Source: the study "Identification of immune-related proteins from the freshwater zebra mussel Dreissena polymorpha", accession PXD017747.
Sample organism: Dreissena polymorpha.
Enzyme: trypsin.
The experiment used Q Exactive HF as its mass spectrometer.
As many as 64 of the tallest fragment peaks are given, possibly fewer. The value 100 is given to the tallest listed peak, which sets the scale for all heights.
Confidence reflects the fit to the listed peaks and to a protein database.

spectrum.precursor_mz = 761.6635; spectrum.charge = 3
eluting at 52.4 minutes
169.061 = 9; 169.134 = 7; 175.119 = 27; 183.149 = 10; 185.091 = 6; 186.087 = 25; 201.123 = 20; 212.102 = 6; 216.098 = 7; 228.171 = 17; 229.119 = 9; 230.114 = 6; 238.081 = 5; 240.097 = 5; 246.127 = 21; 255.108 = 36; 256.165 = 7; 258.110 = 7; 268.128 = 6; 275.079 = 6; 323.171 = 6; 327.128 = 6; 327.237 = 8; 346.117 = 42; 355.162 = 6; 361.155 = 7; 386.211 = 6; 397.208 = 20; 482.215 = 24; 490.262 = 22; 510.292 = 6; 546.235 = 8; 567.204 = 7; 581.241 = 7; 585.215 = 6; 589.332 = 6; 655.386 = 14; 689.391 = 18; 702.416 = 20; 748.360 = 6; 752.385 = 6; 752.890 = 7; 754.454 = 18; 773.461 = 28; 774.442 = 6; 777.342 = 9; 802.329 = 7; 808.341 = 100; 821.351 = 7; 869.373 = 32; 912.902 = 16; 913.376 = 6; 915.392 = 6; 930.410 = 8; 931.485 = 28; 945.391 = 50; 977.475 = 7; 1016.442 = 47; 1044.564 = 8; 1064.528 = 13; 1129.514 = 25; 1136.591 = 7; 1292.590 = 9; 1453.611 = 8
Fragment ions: 808.341 y6; 945.391 y7; 1016.442 y8; 346.117 b3; 869.373 y14++; 175.119 y1; 186.087 b2; 1129.514 y9; 482.215 y3; 201.123 internal LS; 912.902 y15++; 1292.590 y10; 169.061 b2-NH3; 777.342 y12++; 546.235 b5; 361.155 internal C[Carbamidomethyl]LS; 185.091 internal SP; 212.102 internal PN; 327.128 internal PND; 275.079 internal NC[Carbamidomethyl]
Matches:
1. ANC[Carbamidomethyl]LSPSTC[Carbamidomethyl]YIAHPNDC[Carbamidomethyl]FR [confident]
PTMs: carbamidomethylation on C3, carbamidomethylation on C9 and carbamidomethylation on C17
Formula: C95H143N29O31S3
Monoisotopic mass: 2281.9667 Da
Precursor mass error: +0.9 ppm
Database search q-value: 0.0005
From protein: Chitin-binding type-2 domain-containing protein (DPMN_058598, A0A9D4C2B9)
Order taken from the database: A1-N2, P6-S7, T8-C9, P14-D16, C17-F18